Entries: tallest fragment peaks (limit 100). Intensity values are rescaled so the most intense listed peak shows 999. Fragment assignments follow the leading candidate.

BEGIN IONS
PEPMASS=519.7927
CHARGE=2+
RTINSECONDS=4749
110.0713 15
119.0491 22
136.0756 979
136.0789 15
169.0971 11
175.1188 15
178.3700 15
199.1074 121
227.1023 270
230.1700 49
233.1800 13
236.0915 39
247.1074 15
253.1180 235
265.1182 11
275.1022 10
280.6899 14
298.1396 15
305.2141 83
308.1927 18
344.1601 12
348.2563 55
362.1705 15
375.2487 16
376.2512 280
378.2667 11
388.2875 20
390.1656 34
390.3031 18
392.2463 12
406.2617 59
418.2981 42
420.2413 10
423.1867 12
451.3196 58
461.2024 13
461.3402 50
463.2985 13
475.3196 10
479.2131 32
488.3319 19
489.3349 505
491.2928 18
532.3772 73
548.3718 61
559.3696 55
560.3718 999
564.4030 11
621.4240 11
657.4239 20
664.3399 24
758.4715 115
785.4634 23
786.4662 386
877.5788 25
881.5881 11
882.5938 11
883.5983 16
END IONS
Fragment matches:
  136.08 immonium Y
  169.10 int AP
  199.11 int PE-CO
  227.10 int PE
  253.12 y2+
  298.14 int APE
  305.21 tag ion
  348.26 a1+
  376.25 b1+
  390.17 int PEY
  461.20 y4-H2O+
  461.34 a2+
  479.21 y4+
  489.33 b2+
  532.38 a3+
  560.37 b3+
  657.42 b4+
  758.47 a5+
  786.47 b5+
Best hit: (+304.21)-ALAPEYA (probable)
Elemental formula: C42[13C]7H76N8[15N]2O14; Monoisotopic mass: 1037.5718 Da; Error: -0.9 ppm; Cleavages seen: 5 of 6; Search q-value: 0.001; Specificity: one end was not made by the enzyme

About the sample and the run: The biological material was derived from Mus musculus. The sample: material: pancreas tissue; extract: phosphopeptide enrichment (Fe-NTA). Protease for the digest: trypsin. Recorded with HCD fragmentation (instrument: Orbitrap Fusion Lumos).